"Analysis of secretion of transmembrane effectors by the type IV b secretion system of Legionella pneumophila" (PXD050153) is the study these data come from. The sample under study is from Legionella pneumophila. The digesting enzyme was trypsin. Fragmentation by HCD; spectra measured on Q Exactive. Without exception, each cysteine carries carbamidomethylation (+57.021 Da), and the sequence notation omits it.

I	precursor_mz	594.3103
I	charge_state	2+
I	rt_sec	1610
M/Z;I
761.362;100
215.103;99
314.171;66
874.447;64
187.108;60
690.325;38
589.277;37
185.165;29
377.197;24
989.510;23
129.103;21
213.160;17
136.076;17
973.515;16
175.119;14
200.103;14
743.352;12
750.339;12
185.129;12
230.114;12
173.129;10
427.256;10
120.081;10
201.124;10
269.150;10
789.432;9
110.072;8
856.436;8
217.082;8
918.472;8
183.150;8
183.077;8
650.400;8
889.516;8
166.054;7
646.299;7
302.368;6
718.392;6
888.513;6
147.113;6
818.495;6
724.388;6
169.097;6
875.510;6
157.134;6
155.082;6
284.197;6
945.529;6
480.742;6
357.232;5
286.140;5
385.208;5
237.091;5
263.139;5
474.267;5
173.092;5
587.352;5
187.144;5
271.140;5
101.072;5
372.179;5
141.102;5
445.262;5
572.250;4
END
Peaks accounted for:
155.082 → int(AT-H2O)
157.134 → int(IA-CO)
173.092 → int(AT)
175.119 → y1
185.129 → int(IA)
185.165 → int(VI-CO)
187.108 → a2
213.160 → int(VI)
215.103 → b2
284.197 → int(VIA)
286.140 → y5-H2O²⁺
314.171 → b3
372.179 → y7-H2O²⁺
377.197 → y3
427.256 → b4
572.250 → y5-NH3
589.277 → y5
690.325 → y6
743.352 → y7-H2O
761.362 → y7
856.436 → y8-H2O
874.447 → y8
973.515 → y9
What it could be:
#1 DVVIATPDAMR, firm
Mods: none | Theoretical neutral mass: 1186.6016 Da | Matched intensity: 66% | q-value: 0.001 | Organism: Legionella pneumophila | Termini: one end was not made by the enzyme | Order not shown by the fragments: D1-V2, P7-D8, A9-M10